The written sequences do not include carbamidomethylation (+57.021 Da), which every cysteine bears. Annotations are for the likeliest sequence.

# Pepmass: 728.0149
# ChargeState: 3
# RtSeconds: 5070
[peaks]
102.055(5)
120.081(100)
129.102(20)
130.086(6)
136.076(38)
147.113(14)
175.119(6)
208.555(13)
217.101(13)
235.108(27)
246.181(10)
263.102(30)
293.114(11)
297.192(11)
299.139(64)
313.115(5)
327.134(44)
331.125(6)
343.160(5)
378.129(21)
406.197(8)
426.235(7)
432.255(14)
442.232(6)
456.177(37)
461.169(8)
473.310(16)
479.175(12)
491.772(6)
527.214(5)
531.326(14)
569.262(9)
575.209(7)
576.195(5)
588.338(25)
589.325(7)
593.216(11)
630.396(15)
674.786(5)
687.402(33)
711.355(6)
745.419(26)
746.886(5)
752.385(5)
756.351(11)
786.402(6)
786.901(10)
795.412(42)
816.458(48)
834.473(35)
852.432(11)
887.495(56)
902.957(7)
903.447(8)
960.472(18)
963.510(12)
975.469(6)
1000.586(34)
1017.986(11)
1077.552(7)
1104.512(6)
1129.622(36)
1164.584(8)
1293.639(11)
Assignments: y1 (147.113), y2 (246.181), y4 (473.310), y5 (588.338), y6 (687.402), y7 (834.473), y8 (963.510), y9 (1077.552), y10 (1164.584), y11 (1293.639), y13++ (746.886), y14++ (795.412), y15++ (852.432), y16++ (902.957), y17++ (960.472), y18++ (1017.986), b2 (263.102), b3 (378.129), b4 (479.175), b5 (593.216), b12++ (674.786), y1-H2O (129.102), y1-NH3 (130.086), y7-H2O (816.458), y14-H2O++ (786.402), y14-NH3++ (786.901), b4-H2O (461.169), b5-H2O (575.209), b5-NH3 (576.195), a2 (235.108), internal-PAK (297.192), internal-DTN-H2O (313.115), internal-DTN (331.125), internal-DNL (343.160), internal-PAKE (426.235), internal-VDNL (442.232), immonium E (102.055), immonium F (120.081)
Proposed sequence: FDDTNPAKESNEFVDNLVK
Reliability: firm, 99%
Mods: none | Elemental formula: C95H144N24O35 | Theoretical neutral mass: 2181.0226 Da | Precursor mass error: +0.1 ppm | Intensity explained: 56% | Cleavages seen: 16 of 18 | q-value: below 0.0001 | Precursor neutral mass: 2181.023 Da

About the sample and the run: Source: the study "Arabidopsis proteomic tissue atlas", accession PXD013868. Sample species: Arabidopsis thaliana. Conditions of this sample: strain: Columbia-0; genotype: wild type. Digestion enzyme: trypsin. The instrument was Q Exactive HF, and the fragmentation method was HCD.